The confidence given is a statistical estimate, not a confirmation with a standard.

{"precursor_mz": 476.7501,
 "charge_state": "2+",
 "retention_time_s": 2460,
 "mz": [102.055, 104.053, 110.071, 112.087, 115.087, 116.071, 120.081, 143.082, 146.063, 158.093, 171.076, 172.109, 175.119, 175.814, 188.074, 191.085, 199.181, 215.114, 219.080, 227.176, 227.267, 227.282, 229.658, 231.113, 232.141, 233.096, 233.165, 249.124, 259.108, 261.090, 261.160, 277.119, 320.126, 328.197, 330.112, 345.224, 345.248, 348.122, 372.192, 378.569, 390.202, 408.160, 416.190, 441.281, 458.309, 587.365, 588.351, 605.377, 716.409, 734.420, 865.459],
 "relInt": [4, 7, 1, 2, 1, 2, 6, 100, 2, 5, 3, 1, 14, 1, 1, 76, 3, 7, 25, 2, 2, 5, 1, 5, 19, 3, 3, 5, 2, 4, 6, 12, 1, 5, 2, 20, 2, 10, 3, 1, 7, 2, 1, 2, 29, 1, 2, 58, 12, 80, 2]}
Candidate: SMEFLIGR (almost certain, 99%)
PTMs: none; Elemental formula: C42H69N11O12S; Precursor mass error: +0.9 ppm; Cleavages seen: 7 of 7; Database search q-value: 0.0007
Annotated peaks: {"734.420": "y6", "191.085": "a2", "605.377": "y5", "458.309": "y4", "219.080": "b2", "345.224": "y3", "232.141": "y2", "175.119": "y1", "716.409": "y6-H2O", "277.119": "internal EF", "348.122": "b3", "104.053": "imm M", "215.114": "y2-NH3", "390.202": "internal EFL", "261.160": "internal FL", "120.081": "imm F", "328.197": "y3-NH3", "158.093": "y1-NH3", "249.124": "internal EF-CO", "102.055": "imm E", "261.090": "internal ME", "233.165": "internal FL-CO", "199.181": "internal LI-CO", "372.192": "internal EFL-H2O", "233.096": "internal ME-CO", "865.459": "y7", "588.351": "y5-NH3", "441.281": "y4-NH3", "259.108": "internal EF-H2O", "227.176": "internal LI", "330.112": "b3-H2O", "112.087": "imm R-NH3", "408.160": "internal MEF", "229.658": "y4(2+)", "320.126": "a3"}

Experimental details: Proteins were subjected to digestion with trypsin. Fragmentation = HCD.